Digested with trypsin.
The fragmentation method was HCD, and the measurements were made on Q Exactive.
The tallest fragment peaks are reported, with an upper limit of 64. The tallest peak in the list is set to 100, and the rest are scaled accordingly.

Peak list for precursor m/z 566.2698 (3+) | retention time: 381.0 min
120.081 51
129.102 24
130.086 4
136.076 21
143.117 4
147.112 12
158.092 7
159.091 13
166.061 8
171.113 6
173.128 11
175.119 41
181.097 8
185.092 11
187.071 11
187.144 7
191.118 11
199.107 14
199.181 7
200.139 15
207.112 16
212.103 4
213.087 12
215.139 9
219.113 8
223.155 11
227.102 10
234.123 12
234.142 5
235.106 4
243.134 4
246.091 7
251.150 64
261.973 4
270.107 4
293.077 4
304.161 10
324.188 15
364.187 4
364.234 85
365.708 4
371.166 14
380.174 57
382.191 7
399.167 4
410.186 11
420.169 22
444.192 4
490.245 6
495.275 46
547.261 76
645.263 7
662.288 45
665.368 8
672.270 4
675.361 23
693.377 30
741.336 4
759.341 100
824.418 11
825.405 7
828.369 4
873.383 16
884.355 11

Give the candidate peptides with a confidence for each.
* LHIMPTMNPDGWER 0.99

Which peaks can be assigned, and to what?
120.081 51 none
129.102 24 none
130.086 4 none
136.076 21 none
143.117 4 none
147.112 12 none
158.092 7 y1-NH3
159.091 13 imm. W
166.061 8 none
171.113 6 internal-PT-CO
173.128 11 none
175.119 41 y1
181.097 8 internal-PT-H2O
185.092 11 internal-PD-CO
187.071 11 none
187.144 7 none
191.118 11 none
199.107 14 internal-PT
199.181 7 none
200.139 15 none
207.112 16 none
212.103 4 internal-NP
213.087 12 internal-PD
215.139 9 none
219.113 8 none
223.155 11 a2
227.102 10 none
234.123 12 none
234.142 5 none
235.106 4 none
243.134 4 none
246.091 7 internal-MN
251.150 64 b2
261.973 4 none
270.107 4 internal-PDG
293.077 4 none
304.161 10 y2
324.188 15 none
364.187 4 none
364.234 85 b3
365.708 4 none
371.166 14 y6-H2O 2+
380.174 57 y6 2+
382.191 7 internal-HIM
399.167 4 none
410.186 11 none
420.169 22 none
444.192 4 internal-PTMN
490.245 6 y3
495.275 46 b4
547.261 76 y4
645.263 7 y5-NH3
662.288 45 y5
665.368 8 none
672.270 4 none
675.361 23 b6-H2O
693.377 30 b6
741.336 4 y6-H2O
759.341 100 y6
824.418 11 b7
825.405 7 none
828.369 4 none
873.383 16 y7
884.355 11 none

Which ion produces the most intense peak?
The annotation at m/z 759.341 is y6, which stands for the last 6 residues (PDGWER), charge 1+.